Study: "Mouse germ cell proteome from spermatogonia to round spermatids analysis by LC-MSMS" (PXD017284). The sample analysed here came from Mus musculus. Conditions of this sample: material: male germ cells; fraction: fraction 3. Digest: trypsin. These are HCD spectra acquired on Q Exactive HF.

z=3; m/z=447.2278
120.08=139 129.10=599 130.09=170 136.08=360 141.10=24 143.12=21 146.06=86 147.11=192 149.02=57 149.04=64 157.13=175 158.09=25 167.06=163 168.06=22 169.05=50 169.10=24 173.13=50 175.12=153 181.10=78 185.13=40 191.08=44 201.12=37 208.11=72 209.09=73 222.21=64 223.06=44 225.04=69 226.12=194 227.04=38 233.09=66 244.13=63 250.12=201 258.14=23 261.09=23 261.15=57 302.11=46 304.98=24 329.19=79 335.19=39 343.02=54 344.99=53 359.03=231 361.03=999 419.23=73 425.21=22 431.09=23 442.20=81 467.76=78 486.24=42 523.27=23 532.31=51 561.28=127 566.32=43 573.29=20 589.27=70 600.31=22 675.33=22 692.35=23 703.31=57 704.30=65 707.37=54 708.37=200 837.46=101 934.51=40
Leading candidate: NYQPPAHGTLNK (almost certain, 99%)
Error: -4.8 ppm
Bond coverage: 6 of 11
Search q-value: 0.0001
Organism: Mus musculus
Order not shown by the fragments: N1-Q3, P5-A6, G8-L10
Fragment annotation:
120.08=139 [?] 129.10=599 [y1-H2O] 130.09=170 [y1-NH3] 136.08=360 [imm(Y)] 141.10=24 [?] 143.12=21 [?] 146.06=86 [?] 147.11=192 [y1] 149.02=57 [?] 149.04=64 [?] 157.13=175 [?] 158.09=25 [?] 167.06=163 [?] 168.06=22 [?] 169.05=50 [?] 169.10=24 [?] 173.13=50 [?] 175.12=153 [?] 181.10=78 [?] 185.13=40 [?] 191.08=44 [?] 201.12=37 [?] 208.11=72 [?] 209.09=73 [?] 222.21=64 [?] 223.06=44 [?] 225.04=69 [?] 226.12=194 [?] 227.04=38 [?] 233.09=66 [?] 244.13=63 [y2-NH3] 250.12=201 [a2] 258.14=23 [y5-NH3^2] 261.09=23 [b2-NH3] 261.15=57 [y2] 302.11=46 [?] 304.98=24 [?] 329.19=79 [?] 335.19=39 [y6^2] 343.02=54 [?] 344.99=53 [?] 359.03=231 [?] 361.03=999 [?] 419.23=73 [y8^2] 425.21=22 [?] 431.09=23 [?] 442.20=81 [?] 467.76=78 [y9^2] 486.24=42 [?] 523.27=23 [y10-NH3^2] 532.31=51 [y5] 561.28=127 [int(PPAHGT)] 566.32=43 [?] 573.29=20 [?] 589.27=70 [?] 600.31=22 [?] 675.33=22 [?] 692.35=23 [?] 703.31=57 [?] 704.30=65 [?] 707.37=54 [?] 708.37=200 [?] 837.46=101 [y8] 934.51=40 [y9]